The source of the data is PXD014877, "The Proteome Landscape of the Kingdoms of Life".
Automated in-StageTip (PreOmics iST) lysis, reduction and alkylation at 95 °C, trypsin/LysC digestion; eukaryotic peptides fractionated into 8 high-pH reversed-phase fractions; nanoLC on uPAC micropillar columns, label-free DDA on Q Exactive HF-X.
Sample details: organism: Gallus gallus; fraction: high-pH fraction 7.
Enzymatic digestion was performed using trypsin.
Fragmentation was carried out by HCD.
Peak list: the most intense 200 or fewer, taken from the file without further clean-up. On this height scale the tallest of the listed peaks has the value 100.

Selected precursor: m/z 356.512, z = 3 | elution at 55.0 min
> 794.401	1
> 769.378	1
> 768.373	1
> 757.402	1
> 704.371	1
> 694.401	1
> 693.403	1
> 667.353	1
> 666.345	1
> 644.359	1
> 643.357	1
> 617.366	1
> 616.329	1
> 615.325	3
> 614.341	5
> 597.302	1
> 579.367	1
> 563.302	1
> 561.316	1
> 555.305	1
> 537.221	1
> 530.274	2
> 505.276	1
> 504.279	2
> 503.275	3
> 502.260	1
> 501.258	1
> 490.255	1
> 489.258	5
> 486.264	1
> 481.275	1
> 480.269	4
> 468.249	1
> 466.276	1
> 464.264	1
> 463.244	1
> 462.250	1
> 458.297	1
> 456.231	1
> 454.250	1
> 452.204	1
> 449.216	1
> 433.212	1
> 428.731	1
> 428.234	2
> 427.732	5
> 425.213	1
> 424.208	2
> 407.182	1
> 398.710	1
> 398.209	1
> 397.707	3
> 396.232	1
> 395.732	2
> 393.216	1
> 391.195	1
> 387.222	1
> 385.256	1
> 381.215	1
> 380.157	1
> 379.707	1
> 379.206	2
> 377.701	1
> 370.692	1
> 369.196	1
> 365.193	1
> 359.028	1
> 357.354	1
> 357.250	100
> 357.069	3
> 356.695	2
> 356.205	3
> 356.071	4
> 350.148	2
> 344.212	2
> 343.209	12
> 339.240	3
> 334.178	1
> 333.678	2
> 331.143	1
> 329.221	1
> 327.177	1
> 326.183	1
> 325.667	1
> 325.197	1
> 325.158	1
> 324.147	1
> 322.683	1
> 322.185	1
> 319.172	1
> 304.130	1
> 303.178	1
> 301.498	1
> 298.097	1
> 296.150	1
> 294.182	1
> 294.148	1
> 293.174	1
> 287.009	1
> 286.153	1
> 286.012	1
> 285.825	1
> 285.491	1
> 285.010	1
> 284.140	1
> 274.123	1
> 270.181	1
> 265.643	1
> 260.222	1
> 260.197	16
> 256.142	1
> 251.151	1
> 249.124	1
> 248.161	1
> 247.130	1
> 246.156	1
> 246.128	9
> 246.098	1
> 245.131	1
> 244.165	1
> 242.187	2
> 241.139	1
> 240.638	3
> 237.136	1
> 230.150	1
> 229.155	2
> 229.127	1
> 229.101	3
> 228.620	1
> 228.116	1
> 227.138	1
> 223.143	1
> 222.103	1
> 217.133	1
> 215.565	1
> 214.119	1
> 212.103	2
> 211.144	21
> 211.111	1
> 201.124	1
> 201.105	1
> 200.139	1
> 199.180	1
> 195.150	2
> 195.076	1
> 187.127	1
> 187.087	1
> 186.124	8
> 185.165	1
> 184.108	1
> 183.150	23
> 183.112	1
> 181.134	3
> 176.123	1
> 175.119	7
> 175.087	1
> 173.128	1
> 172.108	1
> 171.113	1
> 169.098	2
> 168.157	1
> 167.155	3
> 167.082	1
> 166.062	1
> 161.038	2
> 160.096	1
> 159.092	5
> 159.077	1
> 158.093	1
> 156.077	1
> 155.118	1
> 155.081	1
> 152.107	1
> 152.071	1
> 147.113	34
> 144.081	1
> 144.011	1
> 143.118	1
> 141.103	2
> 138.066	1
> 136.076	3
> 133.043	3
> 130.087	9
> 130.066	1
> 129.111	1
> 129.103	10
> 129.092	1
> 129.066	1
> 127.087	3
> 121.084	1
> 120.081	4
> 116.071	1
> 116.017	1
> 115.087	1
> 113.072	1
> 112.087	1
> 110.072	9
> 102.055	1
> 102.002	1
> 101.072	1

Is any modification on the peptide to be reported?
Yes; carbamidomethylation on C1.

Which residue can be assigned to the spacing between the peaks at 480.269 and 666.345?
The observed gap, 186.076, agrees with the residue mass of tryptophan (W), 186.079.

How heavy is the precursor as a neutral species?
Mass (neutral) 1066.514 Da, computed as (m/z − 1.00728) × 3.

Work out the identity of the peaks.
Imm-H	110.072
Imm-R-NH3	112.087
a1+	133.043
y1-NH3+	158.093
Imm-W	159.092
Imm-W isotope	160.096
y3++	172.108
y1+	175.119
y1+ isotope	176.123
y2-NH3+	229.127
y4++	240.638
y4++ isotope	241.139
a2+	246.128
y2+	246.156
a2+ isotope	247.130
b2+	274.123
y3-H2O+	325.197
y3-NH3+	326.183
b3+	331.143
y5++	333.678
y5++ isotope	334.178
y3+	343.209
y3+ isotope	344.212
y6++	369.196
y7++	397.707
y7++ isotope	398.209
y7++ 2nd isotope	398.710
int. GAWH	452.204
y8++	454.250
y4-NH3+	463.244
y4+	480.269
y4+ isotope	481.275
y5+	666.345
y5+ isotope	667.353
y7+	794.401

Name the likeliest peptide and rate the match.
C[+57.0215]IGAWHPAR
ID confidence: high, 99%

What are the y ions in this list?
y1, y2, y3, y4, y5, y6, y7 and y8.

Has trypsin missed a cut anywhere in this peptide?
Missed sites: 0.